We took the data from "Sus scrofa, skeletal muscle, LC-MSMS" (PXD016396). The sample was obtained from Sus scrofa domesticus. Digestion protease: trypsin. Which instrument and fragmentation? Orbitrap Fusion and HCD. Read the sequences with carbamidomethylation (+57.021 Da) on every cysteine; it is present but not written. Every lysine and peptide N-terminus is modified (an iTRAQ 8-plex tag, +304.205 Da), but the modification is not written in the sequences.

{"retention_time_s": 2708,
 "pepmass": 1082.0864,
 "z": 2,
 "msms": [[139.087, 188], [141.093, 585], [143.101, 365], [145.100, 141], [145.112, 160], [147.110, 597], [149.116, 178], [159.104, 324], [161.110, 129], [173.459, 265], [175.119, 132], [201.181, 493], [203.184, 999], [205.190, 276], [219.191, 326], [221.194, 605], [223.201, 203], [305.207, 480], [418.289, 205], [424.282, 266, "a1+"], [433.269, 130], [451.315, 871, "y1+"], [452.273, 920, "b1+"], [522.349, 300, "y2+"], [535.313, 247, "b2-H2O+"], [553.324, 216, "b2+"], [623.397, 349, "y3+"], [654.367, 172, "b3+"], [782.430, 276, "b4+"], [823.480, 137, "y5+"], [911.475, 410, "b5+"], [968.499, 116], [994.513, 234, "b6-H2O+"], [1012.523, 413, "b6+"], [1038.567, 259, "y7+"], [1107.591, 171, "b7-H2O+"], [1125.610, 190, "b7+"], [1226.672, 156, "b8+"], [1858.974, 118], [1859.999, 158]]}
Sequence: FTTQETITNAETAK (confidence 99%)
Chemical formula: C80[13C]14H155N23[15N]2O32; Explained intensity: 44%; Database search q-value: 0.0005; Precursor neutral mass: 2162.158 Da; Cleavage: one end was not made by the enzyme; Order not shown by the fragments: A10-E11